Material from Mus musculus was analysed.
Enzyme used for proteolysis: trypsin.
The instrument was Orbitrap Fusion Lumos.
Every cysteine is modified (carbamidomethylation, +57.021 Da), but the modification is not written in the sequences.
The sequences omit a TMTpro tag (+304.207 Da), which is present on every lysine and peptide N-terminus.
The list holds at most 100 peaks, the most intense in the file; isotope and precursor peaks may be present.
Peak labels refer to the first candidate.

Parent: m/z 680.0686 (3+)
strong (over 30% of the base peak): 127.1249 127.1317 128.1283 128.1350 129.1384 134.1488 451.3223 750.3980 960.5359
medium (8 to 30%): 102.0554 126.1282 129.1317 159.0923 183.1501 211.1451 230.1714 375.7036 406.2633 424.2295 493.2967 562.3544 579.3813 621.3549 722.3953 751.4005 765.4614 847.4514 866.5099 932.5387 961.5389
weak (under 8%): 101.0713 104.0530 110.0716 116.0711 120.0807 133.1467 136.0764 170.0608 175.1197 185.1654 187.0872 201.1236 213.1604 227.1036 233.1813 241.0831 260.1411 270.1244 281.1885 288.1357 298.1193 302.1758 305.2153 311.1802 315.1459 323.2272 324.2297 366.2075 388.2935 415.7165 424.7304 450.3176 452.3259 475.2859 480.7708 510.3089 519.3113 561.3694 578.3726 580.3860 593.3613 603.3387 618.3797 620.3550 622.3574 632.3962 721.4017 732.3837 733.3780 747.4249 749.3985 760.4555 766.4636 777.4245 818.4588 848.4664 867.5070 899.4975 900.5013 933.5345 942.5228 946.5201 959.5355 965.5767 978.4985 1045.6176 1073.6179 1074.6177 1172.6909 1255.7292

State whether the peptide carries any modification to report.
No, nothing to report.

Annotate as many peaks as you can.
750.3980 b4+, 960.5359 b6+, 134.1488 reporter ion, 451.3223 y1+, 127.1317 reporter ion, 128.1283 reporter ion, 127.1249 reporter ion, 129.1384 reporter ion, 128.1350 reporter ion, 579.3813 y2+, 129.1317 reporter ion, 126.1282 reporter ion, 159.0923 Imm-W, 621.3549 b3+, 751.4005 b4+ M+1, 562.3544 y2-NH3+, 765.4614 y3+, 866.5099 y4+, 932.5387 a6+, 183.1501 int PL-CO, 211.1451 int PL, 961.5389 b6+ M+1, 406.2633 b1+, 102.0554 Imm-E, 847.4514 b5+, 493.2967 b2+, 1073.6179 b7+, 260.1411 int TW-CO, 305.2153 intact tag, 561.3694 y2-H2O+, 452.3259 y1+ M+1, 965.5767 y5+, 288.1357 int TW, 101.0713 Imm-Q, 324.2297 int PLI, 593.3613 a3+, 580.3860 y2+ M+1, 201.1236 int VT, 732.3837 b4-H2O+, 766.4636 y3+ M+1, 603.3387 b3-H2O+, 933.5345 a6+ M+1, 622.3574 b3+ M+1, 475.2859 b2-H2O+, 227.1036 int EP, 133.1467 reporter ion, 733.3780 b4-NH3+, 185.1654 int IV-CO, 867.5070 y4+ M+1, 213.1604 int IV, 1074.6177 b7+ M+1, 942.5228 b6-H2O+, 270.1244 int TW-H2O, 1172.6909 b8+, 315.1459 int WQ, 1255.7292 b9-H2O+

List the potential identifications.
TSQEPLIVTWQK
How sure: 99%

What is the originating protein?
OX-2 membrane glycoprotein (Cd200, O54901), residues 55 to 66.